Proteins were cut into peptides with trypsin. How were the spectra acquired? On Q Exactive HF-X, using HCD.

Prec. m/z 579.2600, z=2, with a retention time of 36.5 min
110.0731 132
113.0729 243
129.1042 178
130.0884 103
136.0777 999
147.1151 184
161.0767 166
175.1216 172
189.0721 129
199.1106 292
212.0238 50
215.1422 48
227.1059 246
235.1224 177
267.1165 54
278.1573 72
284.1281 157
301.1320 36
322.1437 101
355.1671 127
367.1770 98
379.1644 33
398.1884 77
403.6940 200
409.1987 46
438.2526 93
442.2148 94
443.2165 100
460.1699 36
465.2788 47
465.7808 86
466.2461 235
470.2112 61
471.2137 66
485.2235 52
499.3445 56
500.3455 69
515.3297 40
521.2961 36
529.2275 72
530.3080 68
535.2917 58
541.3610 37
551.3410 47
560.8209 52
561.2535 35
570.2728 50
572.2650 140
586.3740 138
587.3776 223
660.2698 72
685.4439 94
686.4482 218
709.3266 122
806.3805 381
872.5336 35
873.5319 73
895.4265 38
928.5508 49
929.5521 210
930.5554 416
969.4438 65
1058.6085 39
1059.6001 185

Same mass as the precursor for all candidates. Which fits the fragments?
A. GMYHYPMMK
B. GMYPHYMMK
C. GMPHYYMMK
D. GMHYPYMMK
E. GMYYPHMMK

Final answer: B, GMYPHYMMK. Number of matched b and y ions: 8 for A, 11 for B, 7 for C, 7 for D and 8 for E.

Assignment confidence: almost certain, 99%
Fragment matches:
  136.0777 imm. Y
  806.3805 y6
  403.6940 y6 2+
  147.1151 y1
  129.1042 y1-H2O
  161.0767 a2
  572.2650 y4
  110.0731 imm. H
  189.0721 b2
  355.1671 y5 2+
  709.3266 y5
  130.0884 y1-NH3
  398.1884 int YPH
  660.2698 int PHYMM
  529.2275 int MYPH
  278.1573 y2
  969.4438 y7
  485.2235 y7 2+
  409.1987 y3
  561.2535 int YPHY